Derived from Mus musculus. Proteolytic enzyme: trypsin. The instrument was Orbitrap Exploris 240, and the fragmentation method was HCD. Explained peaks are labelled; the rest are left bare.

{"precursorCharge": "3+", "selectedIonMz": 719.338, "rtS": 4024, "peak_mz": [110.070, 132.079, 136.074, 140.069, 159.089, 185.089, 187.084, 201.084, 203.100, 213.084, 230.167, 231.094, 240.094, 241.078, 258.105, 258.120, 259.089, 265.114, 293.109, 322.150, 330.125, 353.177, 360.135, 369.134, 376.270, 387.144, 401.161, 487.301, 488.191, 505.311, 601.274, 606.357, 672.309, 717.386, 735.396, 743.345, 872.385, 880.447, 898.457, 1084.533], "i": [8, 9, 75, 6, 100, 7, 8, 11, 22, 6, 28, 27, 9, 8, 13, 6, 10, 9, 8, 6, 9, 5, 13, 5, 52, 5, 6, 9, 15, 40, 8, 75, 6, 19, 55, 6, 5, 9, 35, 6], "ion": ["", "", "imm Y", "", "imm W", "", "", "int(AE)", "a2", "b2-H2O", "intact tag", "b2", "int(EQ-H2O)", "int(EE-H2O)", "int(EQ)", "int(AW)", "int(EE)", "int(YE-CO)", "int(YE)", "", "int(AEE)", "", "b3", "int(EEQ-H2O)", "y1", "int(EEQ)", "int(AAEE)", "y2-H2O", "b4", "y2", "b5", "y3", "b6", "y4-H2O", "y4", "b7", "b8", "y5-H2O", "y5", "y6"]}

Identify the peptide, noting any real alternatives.
#1 TEEQIAAEEAWYETEK[+229.1629], 99%

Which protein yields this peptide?
Unconventional myosin-XVIIIa (Myo18a, Q9JMH9), residues 336 to 351.

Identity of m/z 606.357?
m/z 606.357 is assigned as y3, that is, the last 3 residues (TEK), charge 1+.

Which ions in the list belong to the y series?
y1, y2, y3, y4, y5 and y6.